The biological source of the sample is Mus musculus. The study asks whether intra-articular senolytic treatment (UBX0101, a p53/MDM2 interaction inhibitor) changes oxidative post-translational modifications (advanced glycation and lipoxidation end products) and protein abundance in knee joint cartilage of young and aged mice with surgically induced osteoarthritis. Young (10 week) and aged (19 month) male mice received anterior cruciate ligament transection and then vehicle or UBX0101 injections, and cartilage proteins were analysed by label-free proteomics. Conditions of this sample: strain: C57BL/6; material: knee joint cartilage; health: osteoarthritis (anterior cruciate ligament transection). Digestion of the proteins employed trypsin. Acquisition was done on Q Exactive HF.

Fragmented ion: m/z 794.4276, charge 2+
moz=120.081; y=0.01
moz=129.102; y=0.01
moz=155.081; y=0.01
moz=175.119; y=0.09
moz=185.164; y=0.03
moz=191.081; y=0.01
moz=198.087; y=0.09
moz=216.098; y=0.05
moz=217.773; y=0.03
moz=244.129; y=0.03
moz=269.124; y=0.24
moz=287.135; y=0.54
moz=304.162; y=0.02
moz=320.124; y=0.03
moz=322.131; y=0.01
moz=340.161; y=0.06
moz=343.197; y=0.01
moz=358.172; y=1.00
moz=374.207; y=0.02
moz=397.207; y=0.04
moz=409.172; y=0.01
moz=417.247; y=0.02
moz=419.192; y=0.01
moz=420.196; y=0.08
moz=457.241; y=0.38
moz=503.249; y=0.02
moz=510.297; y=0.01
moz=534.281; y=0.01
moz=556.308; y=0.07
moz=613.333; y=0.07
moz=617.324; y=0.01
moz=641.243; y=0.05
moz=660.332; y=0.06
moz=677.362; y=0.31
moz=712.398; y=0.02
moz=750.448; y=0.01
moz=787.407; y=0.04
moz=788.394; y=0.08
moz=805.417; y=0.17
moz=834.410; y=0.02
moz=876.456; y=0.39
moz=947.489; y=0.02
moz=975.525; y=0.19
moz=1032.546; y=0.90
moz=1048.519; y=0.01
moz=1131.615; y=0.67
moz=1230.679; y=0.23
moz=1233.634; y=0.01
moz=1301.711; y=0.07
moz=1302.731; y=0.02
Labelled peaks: y1 +R = 175.119; y2 +E = 304.162; y3 +L = 417.247; y5 +PY = 677.362; y6 +Q = 805.417; y7 +A = 876.456; y8 +V = 975.525; y9 +G = 1032.546; y10 +V = 1131.615; y11 +V = 1230.679; y12 +A = 1301.711; b2 +[+43.0058]-AT = 216.098; b3 +A = 287.135; b4 +A = 358.172; b5 +V = 457.241; b6 +V = 556.308; b7 +G = 613.333; b8 +V = 712.398; y5-NH3 = 660.332; y6-H2O = 787.407; y6-NH3 = 788.394; b2-H2O = 198.087; b3-H2O = 269.124; b4-H2O = 340.161; int. TAA = 244.129; int. TAAV = 343.197; int. PYL = 374.207; int. PYLE = 503.249
Best hit: [+43.0058]-ATAAVVGVAQPYLER (prob. 90%)
Formula: C70H114N20O22 | Theoretical neutral mass: 1586.8417 Da | Precursor mass error: -0.6 ppm | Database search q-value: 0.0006 | Protein: Cartilage intermediate layer protein 2 (Cilp2, D3Z7H8) | Residues: 833-847 | Taxon: Mus musculus